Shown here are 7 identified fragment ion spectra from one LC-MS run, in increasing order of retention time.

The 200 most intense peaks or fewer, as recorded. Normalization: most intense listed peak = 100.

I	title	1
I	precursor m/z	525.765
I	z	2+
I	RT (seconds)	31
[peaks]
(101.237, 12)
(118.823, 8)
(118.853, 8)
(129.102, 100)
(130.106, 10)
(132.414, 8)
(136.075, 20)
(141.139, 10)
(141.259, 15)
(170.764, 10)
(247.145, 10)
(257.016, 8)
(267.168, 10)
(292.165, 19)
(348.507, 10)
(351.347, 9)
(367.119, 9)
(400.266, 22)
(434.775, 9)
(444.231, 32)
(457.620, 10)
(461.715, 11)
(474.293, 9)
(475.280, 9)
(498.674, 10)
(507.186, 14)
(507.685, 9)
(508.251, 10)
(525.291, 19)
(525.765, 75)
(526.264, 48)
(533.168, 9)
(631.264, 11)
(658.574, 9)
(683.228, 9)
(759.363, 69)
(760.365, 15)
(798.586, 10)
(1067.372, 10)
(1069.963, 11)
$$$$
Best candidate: YKDDEPRK
Estimated confidence: good
Chemical formula: C45H71N13O16
Backbone bonds with an ion: 3 of 7
Annotated peaks: y1-H2O = 129.102, y1-H2O M+1 = 130.106, immonium Y = 136.075, b2 = 292.165, y3 = 400.266, y7++ = 444.231, prec++ = 525.765, prec++ M+1 = 526.264, y6 = 759.363, y6 M+1 = 760.365

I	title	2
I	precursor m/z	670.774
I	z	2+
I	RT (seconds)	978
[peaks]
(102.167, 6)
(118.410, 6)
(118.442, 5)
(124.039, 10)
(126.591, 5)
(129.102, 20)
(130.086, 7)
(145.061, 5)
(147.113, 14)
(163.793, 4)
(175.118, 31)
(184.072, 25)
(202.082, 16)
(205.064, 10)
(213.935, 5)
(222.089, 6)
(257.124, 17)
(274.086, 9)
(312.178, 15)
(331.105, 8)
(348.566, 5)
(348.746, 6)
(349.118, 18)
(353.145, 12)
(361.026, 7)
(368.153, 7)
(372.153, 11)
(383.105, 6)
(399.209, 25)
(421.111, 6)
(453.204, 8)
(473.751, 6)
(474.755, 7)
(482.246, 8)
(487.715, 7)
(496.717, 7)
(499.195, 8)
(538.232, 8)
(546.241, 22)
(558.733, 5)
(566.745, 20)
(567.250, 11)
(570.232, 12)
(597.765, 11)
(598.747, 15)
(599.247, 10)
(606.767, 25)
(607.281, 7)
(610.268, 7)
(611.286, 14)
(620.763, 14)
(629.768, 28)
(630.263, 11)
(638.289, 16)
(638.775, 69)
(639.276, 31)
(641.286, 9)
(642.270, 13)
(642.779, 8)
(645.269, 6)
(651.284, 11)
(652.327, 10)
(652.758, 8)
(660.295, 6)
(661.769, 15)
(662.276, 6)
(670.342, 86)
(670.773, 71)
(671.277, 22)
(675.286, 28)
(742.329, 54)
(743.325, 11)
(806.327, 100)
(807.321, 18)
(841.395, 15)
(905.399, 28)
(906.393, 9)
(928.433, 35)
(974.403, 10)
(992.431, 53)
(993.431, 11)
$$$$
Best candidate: GSGM[+15.9949]SVMEM[+15.9949]SHR
Estimated confidence: firm
Chemical formula: C50H85N17O20S3
Backbone bonds with an ion: 11 of 11
Annotated peaks: b2 = 145.061, y1 = 175.118, b3-H2O = 184.072, b3 = 202.082, int GM[+15.9949] = 205.064, y2 = 312.178, b4-H2O = 331.105, b4 = 349.118, b5-CH4SO = 372.153, y3 = 399.209, y7++ = 453.204, y4-CH4SO = 482.246, y8-H2O++ = 487.715, y8++ = 496.717, y4 = 546.241, y10-CH4SO++ = 566.745, y10-CH4SO++ M+1 = 567.250, y9++ = 570.232, y10++ = 598.747, y10++ M+1 = 599.247, y5-CH4SO = 611.286, prec-CH4SO++ = 638.775, prec-CH4SO++ M+1 = 639.276, y11++ = 642.270, prec-H2O++ = 661.769, prec-H2O++ M+1 = 662.276, prec++ = 670.773, prec++ M+1 = 671.277, y5 = 675.286, y6-CH4SO = 742.329, y6 = 806.327, y7-CH4SO = 841.395, y7 = 905.399, y8-CH4SO = 928.433, y8 = 992.431, y8 M+1 = 993.431

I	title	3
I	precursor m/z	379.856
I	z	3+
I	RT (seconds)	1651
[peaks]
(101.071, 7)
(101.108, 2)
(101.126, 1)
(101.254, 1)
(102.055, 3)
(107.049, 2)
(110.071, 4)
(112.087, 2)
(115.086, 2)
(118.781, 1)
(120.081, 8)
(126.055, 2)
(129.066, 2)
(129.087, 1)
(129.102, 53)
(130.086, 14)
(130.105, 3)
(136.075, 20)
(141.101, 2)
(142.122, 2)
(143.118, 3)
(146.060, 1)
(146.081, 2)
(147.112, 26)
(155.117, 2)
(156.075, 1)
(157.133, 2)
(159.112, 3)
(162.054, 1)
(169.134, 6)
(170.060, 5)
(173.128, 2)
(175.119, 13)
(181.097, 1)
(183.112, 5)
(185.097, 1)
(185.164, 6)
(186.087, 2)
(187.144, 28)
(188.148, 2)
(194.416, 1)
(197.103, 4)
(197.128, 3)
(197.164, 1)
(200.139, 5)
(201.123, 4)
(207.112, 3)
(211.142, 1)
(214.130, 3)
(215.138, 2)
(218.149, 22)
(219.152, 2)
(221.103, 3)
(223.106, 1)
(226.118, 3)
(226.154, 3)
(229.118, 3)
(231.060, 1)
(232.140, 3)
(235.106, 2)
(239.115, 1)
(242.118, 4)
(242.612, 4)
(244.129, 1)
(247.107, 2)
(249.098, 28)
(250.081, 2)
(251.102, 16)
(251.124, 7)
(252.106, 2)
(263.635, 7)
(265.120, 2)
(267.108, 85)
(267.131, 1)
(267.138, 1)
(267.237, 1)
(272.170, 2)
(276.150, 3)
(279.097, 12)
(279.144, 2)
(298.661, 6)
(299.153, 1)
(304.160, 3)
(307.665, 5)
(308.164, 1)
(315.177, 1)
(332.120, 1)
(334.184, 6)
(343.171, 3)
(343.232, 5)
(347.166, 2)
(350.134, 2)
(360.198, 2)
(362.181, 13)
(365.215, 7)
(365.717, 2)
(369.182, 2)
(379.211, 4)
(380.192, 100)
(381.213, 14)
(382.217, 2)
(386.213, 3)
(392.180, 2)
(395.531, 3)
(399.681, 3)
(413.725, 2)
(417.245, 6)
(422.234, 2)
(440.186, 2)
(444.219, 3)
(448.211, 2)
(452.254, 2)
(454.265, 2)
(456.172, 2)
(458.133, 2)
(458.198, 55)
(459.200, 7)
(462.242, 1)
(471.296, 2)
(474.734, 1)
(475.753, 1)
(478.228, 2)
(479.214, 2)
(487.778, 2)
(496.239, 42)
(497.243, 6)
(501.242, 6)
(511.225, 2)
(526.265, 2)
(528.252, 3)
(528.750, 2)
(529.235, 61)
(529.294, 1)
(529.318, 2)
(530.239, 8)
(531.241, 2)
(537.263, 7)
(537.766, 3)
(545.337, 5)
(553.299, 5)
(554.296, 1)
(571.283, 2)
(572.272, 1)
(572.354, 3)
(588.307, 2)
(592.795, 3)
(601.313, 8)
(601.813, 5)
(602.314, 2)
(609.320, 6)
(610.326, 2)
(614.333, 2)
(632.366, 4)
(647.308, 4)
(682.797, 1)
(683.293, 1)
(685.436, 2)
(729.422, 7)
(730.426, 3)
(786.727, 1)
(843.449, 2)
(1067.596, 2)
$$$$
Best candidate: GREDAIDYAK
Estimated confidence: firm
Chemical formula: C48H76N14O18
Backbone bonds with an ion: 7 of 9
Annotated peaks: immonium K = 101.108, immonium E = 102.055, immonium R-NH3 = 112.087, y1-H2O = 129.102, y1-NH3 = 130.086, y1-H2O M+1 = 130.105, immonium Y = 136.075, y1 = 147.112, b2-NH3 = 197.103, y2-H2O = 200.139, y2-NH3 = 201.123, b2 = 214.130, y2 = 218.149, y2 M+1 = 219.152, b5++ = 265.120, a3 = 315.177, b3 = 343.171, int DYA = 350.134, int IDY = 392.180, b4-H2O = 440.186, b4 = 458.198, b4 M+1 = 459.200, y4-H2O = 478.228, y4-NH3 = 479.214, y4 = 496.239, y4 M+1 = 497.243, a5 = 501.242, b5-H2O = 511.225, b5 = 529.235, b5 M+1 = 530.239, b5 M+2 = 531.241, y5 = 609.320, y5 M+1 = 610.326

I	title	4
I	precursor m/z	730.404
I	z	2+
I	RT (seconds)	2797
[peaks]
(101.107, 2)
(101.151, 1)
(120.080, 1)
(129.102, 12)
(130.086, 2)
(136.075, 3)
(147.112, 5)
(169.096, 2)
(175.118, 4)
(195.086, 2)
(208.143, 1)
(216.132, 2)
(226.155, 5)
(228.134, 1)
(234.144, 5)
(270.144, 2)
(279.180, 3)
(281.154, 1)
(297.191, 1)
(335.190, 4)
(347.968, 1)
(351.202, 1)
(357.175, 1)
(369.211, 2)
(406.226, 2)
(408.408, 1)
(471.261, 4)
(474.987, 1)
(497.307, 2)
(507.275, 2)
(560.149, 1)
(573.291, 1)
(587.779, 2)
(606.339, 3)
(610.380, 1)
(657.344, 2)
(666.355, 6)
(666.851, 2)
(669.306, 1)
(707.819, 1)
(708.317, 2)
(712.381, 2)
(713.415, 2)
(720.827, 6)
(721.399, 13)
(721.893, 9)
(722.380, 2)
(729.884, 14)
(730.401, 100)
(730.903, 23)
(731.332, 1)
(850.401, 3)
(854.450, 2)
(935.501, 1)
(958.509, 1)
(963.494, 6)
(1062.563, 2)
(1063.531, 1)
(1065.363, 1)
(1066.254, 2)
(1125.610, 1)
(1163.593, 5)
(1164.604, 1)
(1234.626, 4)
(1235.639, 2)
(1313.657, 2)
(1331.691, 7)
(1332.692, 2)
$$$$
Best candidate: KPATVIEDVTATSK
Estimated confidence: firm
Chemical formula: C63H110N16O23
Backbone bonds with an ion: 12 of 13
Annotated peaks: a1 = 101.107, y1-H2O = 129.102, y1-NH3 = 130.086, y1 = 147.112, int PA = 169.096, b2-H2O = 208.143, y2-H2O = 216.132, b2 = 226.155, y2 = 234.144, int PAT = 270.144, b3-H2O = 279.180, b3 = 297.191, y3 = 335.190, int PATV = 369.211, y4 = 406.226, b5 = 497.307, y5 = 507.275, y6 = 606.339, b6 = 610.380, b13++ = 657.344, y13++ = 666.355, y13++ M+1 = 666.851, prec-H2O++ = 721.399, prec++ = 730.401, prec++ M+1 = 730.903, y8 = 850.401, b8 = 854.450, b9-H2O = 935.501, y9 = 963.494, y10 = 1062.563, b11 = 1125.610, y11 = 1163.593, y11 M+1 = 1164.604, y12 = 1234.626, y12 M+1 = 1235.639, y13 = 1331.691, y13 M+1 = 1332.692

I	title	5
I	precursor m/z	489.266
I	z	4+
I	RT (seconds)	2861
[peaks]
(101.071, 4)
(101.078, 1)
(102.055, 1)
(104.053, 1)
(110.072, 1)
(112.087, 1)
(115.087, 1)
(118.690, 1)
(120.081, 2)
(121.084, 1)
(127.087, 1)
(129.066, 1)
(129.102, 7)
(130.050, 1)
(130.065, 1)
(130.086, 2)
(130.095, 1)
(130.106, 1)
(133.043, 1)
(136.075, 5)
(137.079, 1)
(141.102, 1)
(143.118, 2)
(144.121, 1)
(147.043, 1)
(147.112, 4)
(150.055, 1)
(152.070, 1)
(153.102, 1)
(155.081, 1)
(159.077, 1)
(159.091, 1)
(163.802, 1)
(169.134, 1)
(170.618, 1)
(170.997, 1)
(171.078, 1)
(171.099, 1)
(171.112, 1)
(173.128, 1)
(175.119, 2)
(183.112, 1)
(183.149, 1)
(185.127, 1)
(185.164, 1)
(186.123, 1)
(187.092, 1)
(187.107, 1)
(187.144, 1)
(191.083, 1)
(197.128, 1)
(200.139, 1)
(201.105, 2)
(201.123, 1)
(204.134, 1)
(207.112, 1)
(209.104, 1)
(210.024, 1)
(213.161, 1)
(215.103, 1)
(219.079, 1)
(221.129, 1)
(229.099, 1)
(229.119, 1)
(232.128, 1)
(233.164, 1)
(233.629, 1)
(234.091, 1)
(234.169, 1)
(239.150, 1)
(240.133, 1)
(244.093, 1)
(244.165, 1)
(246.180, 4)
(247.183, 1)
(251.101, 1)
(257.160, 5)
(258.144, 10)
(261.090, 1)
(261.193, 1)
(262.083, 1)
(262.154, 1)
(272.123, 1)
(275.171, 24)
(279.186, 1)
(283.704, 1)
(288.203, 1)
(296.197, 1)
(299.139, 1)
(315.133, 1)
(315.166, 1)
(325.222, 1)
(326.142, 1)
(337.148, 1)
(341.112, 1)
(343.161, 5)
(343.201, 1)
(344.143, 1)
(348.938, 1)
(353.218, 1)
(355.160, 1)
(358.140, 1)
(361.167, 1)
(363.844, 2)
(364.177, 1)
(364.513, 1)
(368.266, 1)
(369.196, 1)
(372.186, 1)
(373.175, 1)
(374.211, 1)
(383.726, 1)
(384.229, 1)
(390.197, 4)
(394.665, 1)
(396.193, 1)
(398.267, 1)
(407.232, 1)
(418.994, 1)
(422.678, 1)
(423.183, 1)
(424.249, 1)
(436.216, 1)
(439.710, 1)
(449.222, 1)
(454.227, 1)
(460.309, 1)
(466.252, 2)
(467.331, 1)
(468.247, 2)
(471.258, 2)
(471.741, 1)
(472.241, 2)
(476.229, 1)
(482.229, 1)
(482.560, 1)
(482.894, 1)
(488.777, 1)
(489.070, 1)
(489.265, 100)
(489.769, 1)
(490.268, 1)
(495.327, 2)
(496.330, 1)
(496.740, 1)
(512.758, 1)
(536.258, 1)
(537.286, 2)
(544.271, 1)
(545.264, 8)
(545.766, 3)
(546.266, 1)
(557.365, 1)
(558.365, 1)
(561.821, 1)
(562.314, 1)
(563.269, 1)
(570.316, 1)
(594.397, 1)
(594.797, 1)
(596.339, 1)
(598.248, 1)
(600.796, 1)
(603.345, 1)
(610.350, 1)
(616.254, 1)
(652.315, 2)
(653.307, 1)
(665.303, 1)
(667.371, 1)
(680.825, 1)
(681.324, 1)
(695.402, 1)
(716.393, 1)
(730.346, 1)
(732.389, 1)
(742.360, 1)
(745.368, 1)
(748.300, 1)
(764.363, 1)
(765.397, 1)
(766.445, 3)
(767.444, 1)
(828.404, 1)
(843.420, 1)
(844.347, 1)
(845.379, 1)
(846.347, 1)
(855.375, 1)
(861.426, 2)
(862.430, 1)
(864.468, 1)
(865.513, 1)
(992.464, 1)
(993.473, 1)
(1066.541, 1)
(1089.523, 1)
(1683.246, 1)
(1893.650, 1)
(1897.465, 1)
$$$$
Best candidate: VAKPVVGDVPMEEGGKDVK
Estimated confidence: good
Chemical formula: C85H144N22O28S
Backbone bonds with an ion: 13 of 18
Annotated peaks: immonium E = 102.055, immonium M = 104.053, y1-H2O = 129.102, y1-NH3 = 130.086, b3-H2O++ = 141.102, a2 = 143.118, a2 M+1 = 144.121, y1 = 147.112, b2-H2O = 153.102, b2 = 171.112, int EGG = 244.093, y2 = 246.180, y2 M+1 = 247.183, int VGD = 272.123, int PVV = 296.197, int KPV = 325.222, y3-H2O = 343.201, int PVVG = 353.218, int PME = 358.140, y10+++ = 363.844, y10+++ M+1 = 364.177, y10+++ M+2 = 364.513, int EGGK = 372.186, b8++ = 383.726, b8++ M+1 = 384.229, b9-H2O++ = 424.249, a5 = 467.331, int PVVGD = 468.247, prec++++ = 489.265, b5 = 495.327, b5 M+1 = 496.330, y9++ = 496.740, y10-H2O++ = 536.258, y10++ = 545.264, y10++ M+1 = 545.766, y10++ M+2 = 546.266, b6 = 594.397, y11++ = 594.797, y6 = 603.345, y12++ = 652.315, y13++ = 680.825, y13++ M+1 = 681.324, y14++ = 730.346, y7 = 732.389, b8 = 766.445, b8 M+1 = 767.444, y16++ = 828.404, y8-H2O = 843.420, y8 = 861.426, y8 M+1 = 862.430, b9 = 865.513, y9 = 992.464, y9 M+1 = 993.473, y10 = 1089.523

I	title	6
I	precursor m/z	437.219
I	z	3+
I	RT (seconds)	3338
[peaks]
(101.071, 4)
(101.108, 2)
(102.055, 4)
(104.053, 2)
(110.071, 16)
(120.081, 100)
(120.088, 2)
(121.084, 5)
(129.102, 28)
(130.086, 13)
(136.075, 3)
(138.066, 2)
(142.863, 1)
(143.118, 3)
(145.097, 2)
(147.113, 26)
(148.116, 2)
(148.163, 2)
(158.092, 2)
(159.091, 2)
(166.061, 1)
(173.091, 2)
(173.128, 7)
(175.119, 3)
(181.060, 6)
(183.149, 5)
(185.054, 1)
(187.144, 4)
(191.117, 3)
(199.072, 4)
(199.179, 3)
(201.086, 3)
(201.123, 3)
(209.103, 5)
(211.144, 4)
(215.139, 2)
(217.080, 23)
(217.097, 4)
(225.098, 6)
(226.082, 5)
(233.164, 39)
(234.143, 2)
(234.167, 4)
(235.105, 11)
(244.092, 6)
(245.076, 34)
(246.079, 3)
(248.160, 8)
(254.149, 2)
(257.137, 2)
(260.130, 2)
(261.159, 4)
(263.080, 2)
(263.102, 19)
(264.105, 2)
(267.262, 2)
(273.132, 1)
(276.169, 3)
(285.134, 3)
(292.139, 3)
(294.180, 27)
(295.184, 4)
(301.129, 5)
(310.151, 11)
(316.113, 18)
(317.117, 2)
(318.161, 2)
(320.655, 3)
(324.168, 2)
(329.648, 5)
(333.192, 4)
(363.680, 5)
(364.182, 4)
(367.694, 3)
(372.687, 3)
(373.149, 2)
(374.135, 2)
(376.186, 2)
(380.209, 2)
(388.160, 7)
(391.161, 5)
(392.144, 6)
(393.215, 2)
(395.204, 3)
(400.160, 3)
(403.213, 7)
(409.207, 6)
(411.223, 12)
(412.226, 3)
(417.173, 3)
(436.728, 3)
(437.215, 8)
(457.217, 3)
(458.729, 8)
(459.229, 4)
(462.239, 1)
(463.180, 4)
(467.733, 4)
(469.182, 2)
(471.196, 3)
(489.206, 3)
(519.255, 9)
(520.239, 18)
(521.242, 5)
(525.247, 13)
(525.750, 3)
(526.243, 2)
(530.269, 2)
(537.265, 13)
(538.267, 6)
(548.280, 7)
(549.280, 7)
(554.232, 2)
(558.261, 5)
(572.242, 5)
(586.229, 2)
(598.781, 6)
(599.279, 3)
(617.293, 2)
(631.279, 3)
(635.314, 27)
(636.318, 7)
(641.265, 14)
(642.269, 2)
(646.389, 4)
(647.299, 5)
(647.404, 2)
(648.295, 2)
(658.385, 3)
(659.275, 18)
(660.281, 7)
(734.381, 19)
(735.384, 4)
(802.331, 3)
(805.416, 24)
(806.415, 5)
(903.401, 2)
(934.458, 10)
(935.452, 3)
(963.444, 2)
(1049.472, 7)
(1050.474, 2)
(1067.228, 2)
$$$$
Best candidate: LFDEAVSHYTK
Estimated confidence: firm
Chemical formula: C60H88N14O19
Backbone bonds with an ion: 10 of 10
Protein's organism: Marchantia polymorpha
Annotated peaks: immonium K = 101.108, immonium E = 102.055, immonium H = 110.071, immonium F = 120.081, immonium F M+1 = 121.084, y1-H2O = 129.102, y1-NH3 = 130.086, immonium Y = 136.075, y1 = 147.113, y1 M+1 = 148.116, int EA = 201.086, int DE-CO = 217.080, int SH = 225.098, a2 = 233.164, a2 M+1 = 234.167, int FD-CO = 235.105, int DE = 245.076, int DE M+1 = 246.079, y2 = 248.160, b2 = 261.159, int FD = 263.102, int FD M+1 = 264.105, int HY-CO = 273.132, int HY = 301.129, int DEA = 316.113, int DEA M+1 = 317.117, y5++ = 318.161, int VSH = 324.168, y6++ = 367.694, int FDE-H2O = 374.135, b3 = 376.186, int SHY = 388.160, int FDE = 392.144, y3-H2O = 393.215, int AVSH = 395.204, y7++ = 403.213, y3 = 411.223, y3 M+1 = 412.226, prec+++ = 437.215, y8-H2O++ = 458.729, y8-H2O++ M+1 = 459.229, int FDEA = 463.180, y8++ = 467.733, int SHYT = 489.206, y9++ = 525.247, y9++ M+1 = 525.750, y4-H2O = 530.269, y4 = 548.280, y10++ = 598.781, y10++ M+1 = 599.279, y5 = 635.314, y5 M+1 = 636.318, y6 = 734.381, y6 M+1 = 735.384, y7 = 805.416, y7 M+1 = 806.415, y8 = 934.458
Probably co-isolated: TAHFDSIQDFK, charge 3, m/z 436.88; its peaks: b2 = 173.091, y2 = 294.180, b3 = 310.151, y3 = 409.207, b4 = 457.217, y4 = 537.265, b5 = 572.242, b6 = 659.275

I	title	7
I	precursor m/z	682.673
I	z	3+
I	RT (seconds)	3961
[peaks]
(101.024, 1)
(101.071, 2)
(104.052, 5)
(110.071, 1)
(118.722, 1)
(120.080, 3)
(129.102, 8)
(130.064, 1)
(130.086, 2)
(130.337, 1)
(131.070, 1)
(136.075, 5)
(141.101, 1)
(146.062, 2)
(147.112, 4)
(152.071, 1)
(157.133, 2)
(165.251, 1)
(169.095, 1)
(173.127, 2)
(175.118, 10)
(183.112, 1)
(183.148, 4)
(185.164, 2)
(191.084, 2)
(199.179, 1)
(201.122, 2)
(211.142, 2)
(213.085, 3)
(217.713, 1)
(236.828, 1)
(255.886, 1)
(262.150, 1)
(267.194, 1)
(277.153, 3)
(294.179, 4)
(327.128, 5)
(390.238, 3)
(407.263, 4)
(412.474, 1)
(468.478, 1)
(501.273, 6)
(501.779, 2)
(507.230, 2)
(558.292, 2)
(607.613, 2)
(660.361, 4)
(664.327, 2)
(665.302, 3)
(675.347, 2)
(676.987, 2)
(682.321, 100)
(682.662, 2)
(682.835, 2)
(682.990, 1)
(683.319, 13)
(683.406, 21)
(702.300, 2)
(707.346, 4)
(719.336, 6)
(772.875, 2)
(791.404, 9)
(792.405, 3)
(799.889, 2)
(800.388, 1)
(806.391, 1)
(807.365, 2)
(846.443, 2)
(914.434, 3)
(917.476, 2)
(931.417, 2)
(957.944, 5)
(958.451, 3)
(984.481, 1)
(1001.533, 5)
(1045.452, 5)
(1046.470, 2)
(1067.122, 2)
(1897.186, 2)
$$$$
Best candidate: KTM[+15.9949]EVNPDNPIMDELRK
Estimated confidence: good
Chemical formula: C85H144N24O30S2
Backbone bonds with an ion: 6 of 16
Protein's organism: Marchantia polymorpha
Annotated peaks: immonium M = 104.052, y1-H2O = 129.102, y1-NH3 = 130.086, y1 = 147.112, int NPD = 327.128, y8++ = 501.273, y8++ M+1 = 501.779, y9++ = 558.292, y5 = 660.361, y11++ = 664.327, prec-NH3+++ = 676.987, prec+++ = 682.662, b6-NH3 = 702.300, b6 = 719.336, y6 = 791.404, y6 M+1 = 792.405, b8 = 931.417, y8 = 1001.533, b9 = 1045.452

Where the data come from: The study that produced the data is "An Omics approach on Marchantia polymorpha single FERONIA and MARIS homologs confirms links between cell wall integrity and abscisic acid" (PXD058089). The sample derives from Marchantia polymorpha. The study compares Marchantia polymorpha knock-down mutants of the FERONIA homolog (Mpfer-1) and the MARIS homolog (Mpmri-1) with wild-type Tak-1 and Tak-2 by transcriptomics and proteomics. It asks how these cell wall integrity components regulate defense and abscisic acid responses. Experimental condition: run type: fraction series; material: thallus with rhizoids; pooled conditions: Tak-1, Tak-2, Mpfer-1, Mpmri-1; extract: strong cation exchange fractionation; fraction: SCX fraction 8. Protein cleavage by trypsin. Mass spectrometer: Q Exactive Plus. Fragmentation method: HCD.